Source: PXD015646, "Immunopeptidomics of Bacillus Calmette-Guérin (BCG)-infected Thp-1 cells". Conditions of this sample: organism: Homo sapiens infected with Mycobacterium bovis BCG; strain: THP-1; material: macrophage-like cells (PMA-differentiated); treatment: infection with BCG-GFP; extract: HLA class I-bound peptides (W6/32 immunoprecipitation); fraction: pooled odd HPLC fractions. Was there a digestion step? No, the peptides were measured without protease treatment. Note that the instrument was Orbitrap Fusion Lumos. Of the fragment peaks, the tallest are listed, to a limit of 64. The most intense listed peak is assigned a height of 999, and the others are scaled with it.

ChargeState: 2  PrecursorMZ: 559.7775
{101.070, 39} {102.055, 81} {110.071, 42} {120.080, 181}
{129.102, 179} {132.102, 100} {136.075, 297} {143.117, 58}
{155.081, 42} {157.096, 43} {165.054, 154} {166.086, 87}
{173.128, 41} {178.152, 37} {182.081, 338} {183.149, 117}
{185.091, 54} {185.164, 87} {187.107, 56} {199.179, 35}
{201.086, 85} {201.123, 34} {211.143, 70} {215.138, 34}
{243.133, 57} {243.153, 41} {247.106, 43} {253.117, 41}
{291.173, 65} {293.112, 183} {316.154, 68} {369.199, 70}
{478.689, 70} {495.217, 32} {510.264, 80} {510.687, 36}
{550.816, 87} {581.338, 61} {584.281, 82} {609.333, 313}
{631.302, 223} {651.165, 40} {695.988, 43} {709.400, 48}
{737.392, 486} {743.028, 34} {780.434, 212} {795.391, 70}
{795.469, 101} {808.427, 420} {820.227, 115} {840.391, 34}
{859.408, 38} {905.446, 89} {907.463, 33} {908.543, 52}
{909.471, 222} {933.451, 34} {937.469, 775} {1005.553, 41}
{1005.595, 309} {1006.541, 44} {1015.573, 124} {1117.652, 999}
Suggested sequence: (pyro)-QERLVQAEY
Probability correct: 0.98
Modifications: cyclisation to pyroglutamate on the N-terminus | Molecular formula: C49H75N13O17 | Precursor mass error: +0.1 ppm | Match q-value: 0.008 | Source protein: Palmitoyl-protein thioesterase 1 (PPT1, P50897) | Measured neutral mass: 1117.540 Da | Residues whose order the peaks leave open: Q1-L4
Fragment ions: 937.469: b8; 737.392: b6; 808.427: b7; 182.081: y1; 609.333: b5; 136.075: immonium Y; 909.471: a8; 780.434: a7; 293.112: y2-H2O; 102.055: immonium E; 510.264: b4; 369.199: b6 2+; 581.338: a5; 709.400: a6; 101.070: immonium Q